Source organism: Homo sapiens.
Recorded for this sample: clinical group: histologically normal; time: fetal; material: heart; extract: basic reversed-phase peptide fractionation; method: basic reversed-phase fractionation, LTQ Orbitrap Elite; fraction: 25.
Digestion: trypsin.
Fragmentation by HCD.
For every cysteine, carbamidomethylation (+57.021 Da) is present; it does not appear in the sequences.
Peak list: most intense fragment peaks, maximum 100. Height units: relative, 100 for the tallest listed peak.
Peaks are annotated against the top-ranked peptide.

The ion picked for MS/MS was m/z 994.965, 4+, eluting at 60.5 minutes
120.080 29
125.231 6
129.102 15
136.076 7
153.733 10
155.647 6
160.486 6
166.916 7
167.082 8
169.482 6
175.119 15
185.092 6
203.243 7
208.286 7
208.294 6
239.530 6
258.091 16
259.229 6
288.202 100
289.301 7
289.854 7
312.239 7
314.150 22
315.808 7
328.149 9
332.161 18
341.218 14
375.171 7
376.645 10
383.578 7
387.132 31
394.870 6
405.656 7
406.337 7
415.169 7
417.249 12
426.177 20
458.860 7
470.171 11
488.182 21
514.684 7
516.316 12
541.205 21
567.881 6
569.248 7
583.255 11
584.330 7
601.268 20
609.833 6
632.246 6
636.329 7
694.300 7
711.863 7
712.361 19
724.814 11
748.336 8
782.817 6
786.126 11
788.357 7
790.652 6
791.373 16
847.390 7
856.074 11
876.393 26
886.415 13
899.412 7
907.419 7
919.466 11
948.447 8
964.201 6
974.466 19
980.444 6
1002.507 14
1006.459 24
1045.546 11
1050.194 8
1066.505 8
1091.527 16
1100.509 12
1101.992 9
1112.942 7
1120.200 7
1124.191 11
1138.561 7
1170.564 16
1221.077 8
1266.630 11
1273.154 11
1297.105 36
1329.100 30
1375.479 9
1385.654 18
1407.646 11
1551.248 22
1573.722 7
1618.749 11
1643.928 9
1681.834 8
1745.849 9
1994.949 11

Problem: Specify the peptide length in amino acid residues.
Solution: Its length is 34 residues.

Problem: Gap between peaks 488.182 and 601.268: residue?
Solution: With a residue mass of 113.084, leucine or isoleucine (L/I) matches the gap of 113.086.

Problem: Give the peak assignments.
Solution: imm F = 120.08, imm Y = 136.08, PS-H2O internal = 167.08, y1 = 175.12, PS internal = 185.09, b2 = 258.09, y2 = 288.20, PSF-H2O internal = 314.15, PET internal = 328.15, PSF internal = 332.16, b3 = 387.13, b4-H2O = 470.17, b4 = 488.18, y4 = 516.32, b5-H2O = 583.26, b5 = 601.27, b6 = 748.34, y6 = 791.37, b7 = 876.39, y23+++ = 886.42, y7 = 919.47, y16-CH4SO++ = 974.47, y8-CH4SO = 1002.51, y16++ = 1006.46, y8 = 1066.51, y18++ = 1091.53, y20-CH4SO++ = 1138.56, y20++ = 1170.56, y10 = 1266.63, y23-CH4SO++ = 1297.11, y23++ = 1329.10, y24++ = 1385.65, y27++ = 1551.25, y14-CH4SO = 1681.83, y14 = 1745.85

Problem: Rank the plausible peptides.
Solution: CPETLFQPSFIGMESAGIHETTYNSIM[Oxidation]KCDIDIR
Confidence: 0.99

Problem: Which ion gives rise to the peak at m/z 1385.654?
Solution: The peak at m/z 1385.654 belongs to y24++, i.e. the last 24 residues (IGMESAGIHETTYNSIMKCDIDIR), charge 2+.

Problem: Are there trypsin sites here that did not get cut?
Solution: 1 left uncut: after K28.